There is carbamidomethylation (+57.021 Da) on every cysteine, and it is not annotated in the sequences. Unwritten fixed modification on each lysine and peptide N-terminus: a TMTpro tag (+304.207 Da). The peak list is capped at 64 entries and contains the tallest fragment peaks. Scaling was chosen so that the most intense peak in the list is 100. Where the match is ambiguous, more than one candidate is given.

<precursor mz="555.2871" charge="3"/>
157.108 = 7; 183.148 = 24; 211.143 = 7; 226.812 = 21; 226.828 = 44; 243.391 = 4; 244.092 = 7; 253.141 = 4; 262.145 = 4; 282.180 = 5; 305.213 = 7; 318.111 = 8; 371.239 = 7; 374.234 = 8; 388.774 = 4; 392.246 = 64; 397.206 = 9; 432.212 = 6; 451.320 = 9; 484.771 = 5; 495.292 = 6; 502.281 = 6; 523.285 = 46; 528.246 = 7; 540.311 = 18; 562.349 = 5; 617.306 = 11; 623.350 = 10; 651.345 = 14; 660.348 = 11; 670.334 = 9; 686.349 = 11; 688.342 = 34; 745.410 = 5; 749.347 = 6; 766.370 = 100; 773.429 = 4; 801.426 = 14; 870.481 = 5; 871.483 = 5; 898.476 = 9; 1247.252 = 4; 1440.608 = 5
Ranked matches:
1) SMQDPIADMLT(-18.01)R (prob. 75%)
Neutral mass: 1662.839 Da
Interpreted peaks: {"157.108": "y1-18", "183.148": "internal-PI-28", "211.143": "internal-PI", "244.092": "internal-QD", "282.180": "internal-PIA", "305.213": "intact tag", "318.111": "internal-ADM", "371.239": "y3", "392.246": "b1", "397.206": "internal-DPIA", "495.292": "a2", "502.281": "y4", "523.285": "b2", "528.246": "internal-PIADM", "617.306": "y5", "623.350": "a3", "651.345": "b3", "670.334": "y6-18", "688.342": "y6", "749.347": "b4-17", "766.370": "b4", "801.426": "y7", "898.476": "y8"}

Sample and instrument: Digestion of the proteins employed trypsin. Spectrometer: Orbitrap Fusion Lumos.